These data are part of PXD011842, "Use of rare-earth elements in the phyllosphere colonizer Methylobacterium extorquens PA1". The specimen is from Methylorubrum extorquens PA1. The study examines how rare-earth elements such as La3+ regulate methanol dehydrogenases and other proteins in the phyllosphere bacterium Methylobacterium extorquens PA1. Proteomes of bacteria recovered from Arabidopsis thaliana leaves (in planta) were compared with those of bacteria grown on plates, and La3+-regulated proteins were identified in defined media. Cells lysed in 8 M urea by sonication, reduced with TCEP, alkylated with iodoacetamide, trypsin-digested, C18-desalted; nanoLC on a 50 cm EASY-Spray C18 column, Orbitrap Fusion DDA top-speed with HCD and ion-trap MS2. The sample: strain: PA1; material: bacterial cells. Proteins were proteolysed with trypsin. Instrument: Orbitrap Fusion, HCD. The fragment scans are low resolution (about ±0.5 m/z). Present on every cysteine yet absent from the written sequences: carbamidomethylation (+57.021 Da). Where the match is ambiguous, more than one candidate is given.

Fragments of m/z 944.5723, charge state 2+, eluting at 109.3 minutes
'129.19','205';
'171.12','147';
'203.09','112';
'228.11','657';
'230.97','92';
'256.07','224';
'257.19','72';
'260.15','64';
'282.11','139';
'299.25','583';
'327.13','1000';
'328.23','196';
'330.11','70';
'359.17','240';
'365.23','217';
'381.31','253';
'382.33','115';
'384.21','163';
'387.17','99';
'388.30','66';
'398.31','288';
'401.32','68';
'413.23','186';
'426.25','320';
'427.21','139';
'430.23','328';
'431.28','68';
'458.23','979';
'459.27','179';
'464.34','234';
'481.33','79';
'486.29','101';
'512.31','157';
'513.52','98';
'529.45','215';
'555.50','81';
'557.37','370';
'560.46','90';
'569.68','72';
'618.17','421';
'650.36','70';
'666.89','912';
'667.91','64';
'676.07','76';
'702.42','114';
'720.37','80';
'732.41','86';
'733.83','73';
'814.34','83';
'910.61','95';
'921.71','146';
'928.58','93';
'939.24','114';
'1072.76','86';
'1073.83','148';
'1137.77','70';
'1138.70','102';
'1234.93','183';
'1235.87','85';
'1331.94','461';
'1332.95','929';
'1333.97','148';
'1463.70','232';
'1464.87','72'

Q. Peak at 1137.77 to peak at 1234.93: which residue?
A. A gap of 97.16 fits proline (P), residue mass 97.05.

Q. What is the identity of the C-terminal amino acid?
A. K (lysine).

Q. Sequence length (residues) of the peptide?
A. A total of 19 residues.

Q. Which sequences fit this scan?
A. VAGVVMPPPLLALAALDLK 0.99

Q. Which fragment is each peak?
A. 129.19 y1-18, 171.12 b2, 228.11 b3, 260.15 y2, 299.25 a4, 327.13 b4, 398.31 a5, 426.25 b5, 464.34 y9^2+, 529.45 a6, 557.37 b6, 569.68 y11^2+, 618.17 y12^2+, 666.89 y13^2+, 814.34 y8, 910.61 y9-17, 1137.77 y11, 1234.93 y12, 1235.87 y12 isotope, 1331.94 y13

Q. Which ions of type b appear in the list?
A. b2, b3, b4, b5 and b6.

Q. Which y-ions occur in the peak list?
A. y2, y8, y9, y11, y12 and y13.